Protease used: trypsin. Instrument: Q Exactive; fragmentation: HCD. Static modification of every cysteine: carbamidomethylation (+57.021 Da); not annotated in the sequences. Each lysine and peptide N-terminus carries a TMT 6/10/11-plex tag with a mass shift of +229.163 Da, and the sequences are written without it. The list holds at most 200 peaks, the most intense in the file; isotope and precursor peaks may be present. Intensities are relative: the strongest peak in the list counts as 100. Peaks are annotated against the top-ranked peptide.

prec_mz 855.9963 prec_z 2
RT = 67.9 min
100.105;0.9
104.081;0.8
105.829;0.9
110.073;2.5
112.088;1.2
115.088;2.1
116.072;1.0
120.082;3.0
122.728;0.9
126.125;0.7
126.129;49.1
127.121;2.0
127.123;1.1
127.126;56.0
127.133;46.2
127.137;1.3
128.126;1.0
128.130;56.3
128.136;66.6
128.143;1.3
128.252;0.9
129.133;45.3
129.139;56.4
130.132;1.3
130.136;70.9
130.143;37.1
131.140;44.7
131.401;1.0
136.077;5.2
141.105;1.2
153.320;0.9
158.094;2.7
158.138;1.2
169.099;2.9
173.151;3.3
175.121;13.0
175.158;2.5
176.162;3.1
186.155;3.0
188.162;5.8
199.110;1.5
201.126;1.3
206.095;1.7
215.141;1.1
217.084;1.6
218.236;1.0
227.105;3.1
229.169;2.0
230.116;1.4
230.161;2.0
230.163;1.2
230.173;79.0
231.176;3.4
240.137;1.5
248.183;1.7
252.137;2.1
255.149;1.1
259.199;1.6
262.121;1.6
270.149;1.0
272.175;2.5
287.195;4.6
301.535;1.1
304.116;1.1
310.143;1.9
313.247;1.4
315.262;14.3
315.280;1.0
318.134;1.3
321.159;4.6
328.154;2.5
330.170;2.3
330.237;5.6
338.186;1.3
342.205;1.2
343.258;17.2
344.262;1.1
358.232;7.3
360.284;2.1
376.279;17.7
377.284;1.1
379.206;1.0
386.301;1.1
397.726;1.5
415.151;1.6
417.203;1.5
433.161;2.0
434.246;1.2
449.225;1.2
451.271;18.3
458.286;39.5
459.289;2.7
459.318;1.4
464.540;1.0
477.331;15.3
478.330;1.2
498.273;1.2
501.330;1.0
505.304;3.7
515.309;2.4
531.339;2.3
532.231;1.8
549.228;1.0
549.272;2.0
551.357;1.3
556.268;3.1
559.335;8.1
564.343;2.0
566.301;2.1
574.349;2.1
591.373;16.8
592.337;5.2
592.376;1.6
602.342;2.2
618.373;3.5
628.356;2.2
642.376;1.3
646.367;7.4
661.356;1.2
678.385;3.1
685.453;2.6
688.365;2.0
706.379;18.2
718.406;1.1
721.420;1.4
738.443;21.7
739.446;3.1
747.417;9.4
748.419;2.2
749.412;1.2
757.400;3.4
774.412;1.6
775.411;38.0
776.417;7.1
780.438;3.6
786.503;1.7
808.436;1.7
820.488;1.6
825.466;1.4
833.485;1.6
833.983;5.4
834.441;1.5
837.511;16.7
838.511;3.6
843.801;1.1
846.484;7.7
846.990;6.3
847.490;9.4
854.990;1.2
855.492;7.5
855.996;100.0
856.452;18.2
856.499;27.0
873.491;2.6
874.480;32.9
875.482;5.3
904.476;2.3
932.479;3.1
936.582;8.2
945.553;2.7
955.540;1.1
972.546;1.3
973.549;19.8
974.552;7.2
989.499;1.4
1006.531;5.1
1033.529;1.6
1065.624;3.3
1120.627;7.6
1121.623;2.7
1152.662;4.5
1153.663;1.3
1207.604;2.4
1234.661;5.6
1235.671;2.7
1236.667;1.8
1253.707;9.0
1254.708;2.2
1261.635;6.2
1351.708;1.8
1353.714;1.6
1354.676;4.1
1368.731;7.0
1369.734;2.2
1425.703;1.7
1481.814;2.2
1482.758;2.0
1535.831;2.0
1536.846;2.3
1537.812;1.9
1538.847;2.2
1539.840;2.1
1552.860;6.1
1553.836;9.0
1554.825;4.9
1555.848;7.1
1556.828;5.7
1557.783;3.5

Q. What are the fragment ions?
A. 376.279 [y1], 477.331 [y2], 591.373 [y3], 738.443 [y4], 837.511 [y5], 936.582 [y6], 1065.624 [y7], 1152.662 [y8], 1253.707 [y9], 1368.731 [y10], 343.258 [b1], 458.286 [b2], 559.335 [b3], 646.367 [b4], 775.411 [b5], 874.480 [b6], 973.549 [b7], 1120.627 [b8], 1234.661 [b9], 459.318 [y2-H2O], 574.349 [y3-NH3], 721.420 [y4-NH3], 820.488 [y5-NH3], 1351.708 [y10-NH3], 628.356 [b4-H2O], 757.400 [b5-H2O], 955.540 [b7-H2O], 315.262 [a1], 531.339 [a3], 618.373 [a4], 747.417 [a5], 846.484 [a6], 945.553 [a7], 847.490 [precursor-NH3(2+)], 855.996 [precursor(2+)], 217.084 [int DT], 262.121 [int FN], 304.116 [int DTS], 318.134 [int TSE], 417.203 [int TSEV], 433.161 [int DTSE], 120.082 [imm F], 230.173 [intact tag], 126.125 [reporter], 126.129 [reporter], 127.121 [reporter], 127.123 [reporter], 127.126 [reporter], 127.133 [reporter], 127.137 [reporter], 128.126 [reporter], 128.130 [reporter], 128.136 [reporter], 128.143 [reporter], 129.133 [reporter], 129.139 [reporter], 130.132 [reporter], 130.136 [reporter], 130.143 [reporter], 131.140 [reporter], 231.176 [intact tag isotope], 344.262 [b1 isotope], 377.284 [y1 isotope], 459.289 [b2 isotope], 478.330 [y2 isotope], 592.376 [y3 isotope], 739.446 [y4 isotope], 748.419 [a5 isotope], 776.417 [b5 isotope], 838.511 [y5 isotope], 856.499 [precursor(2+) isotope], 875.482 [b6 isotope], 974.552 [b7 isotope], 1121.623 [b8 isotope], 1153.663 [y8 isotope], 1235.671 [b9 isotope], 1236.667 [b9 2nd isotope], 1254.708 [y9 isotope], 1369.734 [y10 isotope]

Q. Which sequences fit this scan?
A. LDTSEVVFNTK (99%)
Apparently also in the isolation window: GAFSNPETLDLYR [z=2] - 175.121 [y1], 338.186 [y2], 358.232 [b2], 451.271 [y3], 505.304 [b3], 566.301 [y4], 592.337 [b4], 706.379 [b5], 780.438 [y6], 932.479 [b7], 1006.531 [y8], 1033.529 [b8], 1207.604 [y10], 1261.635 [b10], 1354.676 [y11]